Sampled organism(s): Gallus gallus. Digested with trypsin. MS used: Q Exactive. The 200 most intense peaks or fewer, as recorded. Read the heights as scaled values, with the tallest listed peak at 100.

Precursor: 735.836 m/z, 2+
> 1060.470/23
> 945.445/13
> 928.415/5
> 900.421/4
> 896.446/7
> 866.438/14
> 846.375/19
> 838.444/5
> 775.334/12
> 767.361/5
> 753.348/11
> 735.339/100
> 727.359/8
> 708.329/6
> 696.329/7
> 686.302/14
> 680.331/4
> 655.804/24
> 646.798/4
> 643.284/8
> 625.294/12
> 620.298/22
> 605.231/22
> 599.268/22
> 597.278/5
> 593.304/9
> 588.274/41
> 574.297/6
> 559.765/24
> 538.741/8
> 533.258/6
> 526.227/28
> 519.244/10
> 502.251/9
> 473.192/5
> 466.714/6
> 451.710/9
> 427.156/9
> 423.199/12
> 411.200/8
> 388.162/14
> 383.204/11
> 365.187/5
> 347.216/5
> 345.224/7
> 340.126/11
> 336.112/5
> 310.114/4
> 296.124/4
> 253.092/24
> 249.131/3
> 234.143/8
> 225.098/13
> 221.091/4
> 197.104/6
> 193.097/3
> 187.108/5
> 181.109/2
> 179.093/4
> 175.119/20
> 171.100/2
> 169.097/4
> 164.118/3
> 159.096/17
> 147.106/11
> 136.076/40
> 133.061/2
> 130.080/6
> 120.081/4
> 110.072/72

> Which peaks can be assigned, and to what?
m/z 133.06: y2
m/z 296.12: y3
m/z 605.23: y6
m/z 775.33: y8
m/z 846.38: y9
m/z 945.45: y10
m/z 1060.47: y11
m/z 599.27: y12^2+
m/z 686.30: y14^2+
m/z 187.11: b2
m/z 411.20: b4
m/z 526.23: b5
m/z 625.29: b6
m/z 696.33: b7
m/z 753.35: b8
m/z 866.44: b9
m/z 502.25: b10^2+
m/z 559.77: b11^2+
m/z 588.27: b12^2+
m/z 169.10: b2-18
m/z 383.20: a4
m/z 838.44: a9
m/z 193.10: internal-GY-28
m/z 197.10: internal-SH-28
m/z 221.09: internal-GY
m/z 225.10: internal-SH
m/z 253.09: internal-HD
m/z 310.11: internal-HDG
m/z 340.13: internal-SHD
m/z 423.20: internal-HDVA
m/z 427.16: internal-SSHD
m/z 110.07: immonium H
m/z 136.08: immonium Y

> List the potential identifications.
1. VSSHDVAGLHDGYGG (secure, 99%)

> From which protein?
Proteasome subunit beta type-5 (PSMB5, P34065), residues 242 to 256.

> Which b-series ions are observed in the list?
b2, b4, b5, b6, b7, b8, b9, b10, b11 and b12.